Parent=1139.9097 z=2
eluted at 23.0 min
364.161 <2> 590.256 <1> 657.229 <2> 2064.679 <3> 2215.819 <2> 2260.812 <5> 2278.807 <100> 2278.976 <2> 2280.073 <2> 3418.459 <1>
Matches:
#1 TLQC(cam)SGEDDC(cam)GDM(ox)SDEVGC(cam)K 0.60
#2 none of these 0.40
Observed mass: 2277.805 Da
Fragment matches: y3 at 364.16, b5 at 590.26, y18 at 2064.68, p at 2278.81

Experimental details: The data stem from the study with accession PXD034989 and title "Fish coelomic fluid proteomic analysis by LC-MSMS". The proteins were cleaved with trypsin. The mass spectrometer used for acquisition was timsTOF Pro.